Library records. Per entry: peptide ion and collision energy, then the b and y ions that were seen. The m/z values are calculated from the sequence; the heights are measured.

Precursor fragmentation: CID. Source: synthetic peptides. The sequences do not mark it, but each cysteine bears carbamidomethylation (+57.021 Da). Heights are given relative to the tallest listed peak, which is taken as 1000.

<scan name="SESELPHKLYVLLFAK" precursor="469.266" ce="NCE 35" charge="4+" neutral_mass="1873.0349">
<peak_mz>217.082 218.150 296.197 365.218 428.559 443.608 478.302 481.303 503.949 547.852 553.327 576.650 591.386 592.801 596.342 616.382 642.335 664.908 690.455 698.877 721.450</peak_mz>
<height>90 10 10 50 20 20 60 40 10 20 1000 20 70 20 30 10 10 90 30 20 30</height>
<annotation>"b(2)" "y(2)" "y(5)^2+" "y(3)" "b(11)^3+" "y(11)^3+" "y(4)" "y(12)^3+" "b(13)^3+" "y(9)^2+" "y(14)^3+" "b(15)^3+" "y(5)" "b(10)^2+" "y(15)^3+" "y(10)^2+" "b(11)^2+" "y(11)^2+" "y(6)" "b(12)^2+" "y(12)^2+"</annotation>
</scan>

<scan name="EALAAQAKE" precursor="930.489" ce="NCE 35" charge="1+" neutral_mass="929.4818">
<peak_mz>276.155 314.171 347.193 385.208 456.245 475.251 546.288 584.304 617.325 655.341 730.409 783.436 801.446</peak_mz>
<height>20 20 60 80 140 150 230 300 200 740 200 1000 290</height>
<annotation>"y(2)" "b(3)" "y(3)" "b(4)" "b(5)" "y(4)" "y(5)" "b(6)" "y(6)" "b(7)" "y(7)" "b(8)" "y(8)"</annotation>
</scan>

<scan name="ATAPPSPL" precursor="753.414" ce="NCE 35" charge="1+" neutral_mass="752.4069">
<peak_mz>413.239 510.292 525.267 581.329 622.320</peak_mz>
<height>10 1000 230 160 30</height>
<annotation>"y(4)" "y(5)" "b(6)" "y(6)" "b(7)"</annotation>
</scan>

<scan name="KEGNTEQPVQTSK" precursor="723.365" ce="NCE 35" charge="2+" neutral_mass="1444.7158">
<peak_mz>234.145 258.145 330.153 335.193 394.183 429.209 458.740 463.251 492.243 509.264 530.257 562.320 606.796 650.312 659.372 787.431 884.411 916.473 983.479 1017.521 1111.538 1131.564 1188.585 1212.585 1299.618 1317.628</peak_mz>
<height>40 20 10 182 20 40 10 91 10 10 71 30 30 40 1000 434 10 141 212 81 162 30 222 111 81 192</height>
<annotation>"y(2)" "b(2)" "b(6)^2+" "y(3)" "b(7)^2+" "b(4)" "y(8)^2+" "y(4)" "b(9)^2+" "y(9)^2+" "b(5)" "y(5)" "b(11)^2+" "b(12)^2+" "y(6)" "y(7)" "b(8)" "y(8)" "b(9)" "y(9)" "b(10)" "y(10)" "y(11)" "b(11)" "b(12)" "y(12)"</annotation>
</scan>

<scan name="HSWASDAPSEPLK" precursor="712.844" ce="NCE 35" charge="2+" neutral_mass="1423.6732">
<peak_mz>225.098 260.197 335.692 342.640 357.250 371.211 378.159 411.178 426.685 428.724 470.201 472.240 482.215 486.292 507.759 534.723 569.247 573.324 583.249 600.798 639.791 644.314 670.377 684.274 741.414 755.311 852.363 856.441 939.396 943.473 1014.510 1068.438 1165.491 1200.589 1278.575 1287.622</peak_mz>
<height>235 37 12 37 432 25 12 161 62 25 74 49 210 99 49 62 86 123 111 86 111 49 519 753 876 284 49 222 49 481 593 321 12 1000 123 358</height>
<annotation>"b(2)" "y(2)" "y(6)^2+" "b(6)^2+" "y(3)" "y(7)^2+" "b(7)^2+" "b(3)" "b(8)^2+" "y(8)^2+" "b(9)^2+" "y(9)^2+" "b(4)" "y(4)" "y(10)^2+" "b(10)^2+" "b(5)" "y(5)" "b(11)^2+" "y(11)^2+" "b(12)^2+" "y(12)^2+" "y(6)" "b(6)" "y(7)" "b(7)" "b(8)" "y(8)" "b(9)" "y(9)" "y(10)" "b(10)" "b(11)" "y(11)" "b(12)" "y(12)"</annotation>
</scan>

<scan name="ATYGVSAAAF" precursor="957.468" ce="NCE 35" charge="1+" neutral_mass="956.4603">
<peak_mz>466.230 492.245 565.298 579.277 622.320 650.314 721.352 785.383 792.389 886.430</peak_mz>
<height>43 43 14 57 57 143 529 86 1000 43</height>
<annotation>"y(5)" "b(5)" "y(6)" "b(6)" "y(7)" "b(7)" "b(8)" "y(8)" "b(9)" "y(9)"</annotation>
</scan>

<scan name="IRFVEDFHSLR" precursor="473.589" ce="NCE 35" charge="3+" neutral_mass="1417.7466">
<peak_mz>175.119 256.651 270.192 288.203 330.185 375.235 380.703 387.698 417.261 452.220 454.237 501.754 512.294 516.329 522.767 566.283 575.288 645.372 659.362 760.399 774.389 907.467</peak_mz>
<height>40 310 10 40 1000 530 20 110 40 10 20 20 190 40 100 50 30 90 30 750 20 120</height>
<annotation>"y(1)" "y(4)^2+" "b(2)" "y(2)" "y(5)^2+" "y(3)" "b(6)^2+" "y(6)^2+" "b(3)" "y(7)^2+" "b(7)^2+" "y(8)^2+" "y(4)" "b(4)" "b(8)^2+" "b(9)^2+" "y(9)^2+" "b(5)" "y(5)" "b(6)" "y(6)" "b(7)"</annotation>
</scan>

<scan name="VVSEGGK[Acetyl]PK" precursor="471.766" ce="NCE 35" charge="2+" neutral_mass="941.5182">
<peak_mz>199.144 244.166 286.176 372.698 414.271 415.219 422.232 528.314 529.262 657.357 699.367 744.389 796.420 843.457</peak_mz>
<height>260 70 40 70 20 50 30 170 50 60 70 1000 10 10</height>
<annotation>"b(2)" "y(2)" "b(3)" "y(7)^2+" "y(3)" "b(4)" "y(8)^2+" "y(5)" "b(6)" "y(6)" "b(7)" "y(7)" "b(8)" "y(8)"</annotation>
</scan>

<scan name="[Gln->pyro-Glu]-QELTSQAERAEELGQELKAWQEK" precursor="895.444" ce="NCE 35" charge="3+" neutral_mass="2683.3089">
<peak_mz>276.155 295.650 331.169 354.166 395.216 404.214 451.758 455.214 513.746 516.280 542.246 549.265 580.309 590.293 608.820 613.786 661.330 665.362 670.304 678.307 729.883 734.849 741.341 763.360 789.425 794.404 827.389 829.923 870.384 902.509 907.973 948.453 972.495 1008.013 1012.500 1026.485 1031.552 1048.019 1072.043 1097.522 1115.559 1141.058 1159.611 1166.082 1205.088 1216.632 1222.624 1226.565 1287.146 1329.716 1355.607 1458.759 1468.691 1525.713 1587.801 1653.771 1782.814 1895.898</peak_mz>
<height>60 10 20 120 80 130 230 380 200 250 70 90 120 580 430 230 1000 620 110 170 360 110 360 150 860 250 50 170 220 350 80 100 150 160 40 290 400 160 240 420 520 170 220 140 100 490 80 520 20 160 940 50 600 210 20 100 110 110</height>
<annotation>"y(2)" "y(4)^2+" "y(5)^2+" "b(3)" "y(6)^2+" "y(3)" "y(7)^2+" "b(4)" "b(9)^2+" "y(8)^2+" "b(5)" "b(10)^2+" "y(9)^2+" "y(4)" "y(10)^2+" "b(11)^2+" "y(5)" "y(11)^2+" "b(6)" "b(12)^2+" "y(12)^2+" "b(13)^2+" "b(7)" "b(14)^2+" "y(6)" "y(13)^2+" "b(15)^2+" "y(14)^2+" "b(8)" "y(7)" "y(15)^2+" "b(17)^2+" "y(16)^2+" "y(17)^2+" "b(18)^2+" "b(9)" "y(8)" "b(19)^2+" "y(18)^2+" "b(10)" "y(19)^2+" "b(20)^2+" "y(9)" "y(20)^2+" "b(21)^2+" "y(10)" "y(21)^2+" "b(11)" "y(22)^2+" "y(11)" "b(12)" "y(12)" "b(13)" "b(14)" "y(13)" "b(15)" "b(16)" "b(17)"</annotation>
</scan>

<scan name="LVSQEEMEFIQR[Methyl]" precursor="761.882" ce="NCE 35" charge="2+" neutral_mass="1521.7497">
<peak_mz>300.192 317.193 419.218 428.250 430.277 483.739 548.261 557.293 577.346 612.290 655.806 686.336 705.340 706.388 817.376 837.429 946.419 966.471 1093.487 1095.514 1206.571 1223.573 1310.604 1334.630</peak_mz>
<height>50 170 20 50 200 80 60 180 750 280 1000 200 440 670 160 410 240 630 210 530 270 80 360 90</height>
<annotation>"b(3)" "y(2)" "y(6)^2+" "b(4)" "y(3)" "y(7)^2+" "y(8)^2+" "b(5)" "y(4)" "y(9)^2+" "y(10)^2+" "b(6)" "y(11)^2+" "y(5)" "b(7)" "y(6)" "b(8)" "y(7)" "b(9)" "y(8)" "b(10)" "y(9)" "y(10)" "b(11)"</annotation>
</scan>